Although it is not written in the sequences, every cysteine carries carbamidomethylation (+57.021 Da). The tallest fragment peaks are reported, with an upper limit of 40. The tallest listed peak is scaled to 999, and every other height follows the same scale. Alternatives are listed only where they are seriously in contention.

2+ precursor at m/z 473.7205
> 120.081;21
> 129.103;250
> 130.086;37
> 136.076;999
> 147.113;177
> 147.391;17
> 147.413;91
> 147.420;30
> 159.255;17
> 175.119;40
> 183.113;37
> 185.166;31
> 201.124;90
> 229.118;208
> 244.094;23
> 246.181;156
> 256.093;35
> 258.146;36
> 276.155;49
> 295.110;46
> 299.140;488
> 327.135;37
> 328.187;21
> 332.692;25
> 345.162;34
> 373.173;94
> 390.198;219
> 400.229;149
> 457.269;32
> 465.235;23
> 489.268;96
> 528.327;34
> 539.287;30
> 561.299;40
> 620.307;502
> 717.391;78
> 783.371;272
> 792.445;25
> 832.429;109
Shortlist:
* YYMVNEK (confidence 0.99)
PTMs: none
Chemical formula: C43H63N9O13S
Calculated monoisotopic mass: 945.4266 Da
Share of listed intensity explained: 72%
Backbone bonds with an ion: 6 of 6
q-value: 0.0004
Protein: Citrate transport protein (LOC113503099, A0A7E5WJ42)
Location: 118-124
Species: Trichoplusia ni
Observed mass: 945.426 Da
Order taken from the database: none
Fragment matches: 136.076 Imm-Y | 620.307 y5 | 299.140 a2 | 783.371 y6 | 129.103 y1-18 | 390.198 y3 | 147.113 y1 | 489.268 y4 | 373.173 y3-17 | 276.155 y2 | 295.110 internal-YM | 130.086 y1-17 | 327.135 b2 | 258.146 y2-18 | 345.162 internal-MVN | 244.094 internal-NE

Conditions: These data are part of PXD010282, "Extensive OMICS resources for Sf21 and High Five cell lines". Species listed for the study: Spodoptera frugiperda and Trichoplusia ni. The sample: strain: High Five; material: cells; extract: tryptic peptides, high pH reversed-phase prefractionated; method: MaxQuant Andromeda peak list, HCD FTMS. Protease: trypsin. Peaks come from MaxQuant's processed lists, in which most multiply charged fragments are given as 1+.